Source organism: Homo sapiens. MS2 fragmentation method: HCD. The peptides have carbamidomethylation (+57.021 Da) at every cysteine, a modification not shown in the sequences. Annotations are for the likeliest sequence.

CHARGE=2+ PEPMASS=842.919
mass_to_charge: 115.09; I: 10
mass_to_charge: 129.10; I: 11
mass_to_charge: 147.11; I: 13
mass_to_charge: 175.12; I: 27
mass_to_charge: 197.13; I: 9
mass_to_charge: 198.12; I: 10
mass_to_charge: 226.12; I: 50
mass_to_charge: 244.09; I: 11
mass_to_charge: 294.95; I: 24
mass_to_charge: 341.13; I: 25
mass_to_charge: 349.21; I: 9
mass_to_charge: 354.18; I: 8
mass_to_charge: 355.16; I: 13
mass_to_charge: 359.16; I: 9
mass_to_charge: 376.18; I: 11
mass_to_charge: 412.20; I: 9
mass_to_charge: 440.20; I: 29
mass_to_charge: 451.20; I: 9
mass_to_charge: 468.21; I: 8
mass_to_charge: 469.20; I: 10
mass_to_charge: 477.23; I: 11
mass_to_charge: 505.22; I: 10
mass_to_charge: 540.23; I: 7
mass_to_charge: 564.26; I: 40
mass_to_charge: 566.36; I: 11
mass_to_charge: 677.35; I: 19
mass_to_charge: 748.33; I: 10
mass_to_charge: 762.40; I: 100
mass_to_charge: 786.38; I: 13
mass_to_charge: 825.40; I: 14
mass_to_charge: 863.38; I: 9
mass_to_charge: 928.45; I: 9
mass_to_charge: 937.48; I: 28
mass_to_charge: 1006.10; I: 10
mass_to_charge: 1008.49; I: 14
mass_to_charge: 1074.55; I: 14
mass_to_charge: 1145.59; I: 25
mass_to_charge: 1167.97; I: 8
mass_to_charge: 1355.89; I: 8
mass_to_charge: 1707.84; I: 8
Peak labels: 147.11 y1; 376.18 y3; 477.23 y4; 564.26 y5; 677.35 y6; 1074.55 y9; 1145.59 y10; 226.12 b2; 355.16 b3; 469.20 b4; 748.33 b7; 1008.49 b9; 129.10 y1-H2O; 359.16 y3-NH3; 451.20 b4-H2O; 198.12 a2
Possible identities: {"PQQ(deam)NAAHFLLSTNDK": "60%", "PQQN(deam)AAHFLLSTNDK": "40%"}
Protein: Serine/threonine-protein phosphatase 2A 55 kDa regulatory subunit B delta isoform (PPP2R2D, Q66LE6); Residues: 109-123; Protein's organism: Homo sapiens; Observed mass: 1683.823 Da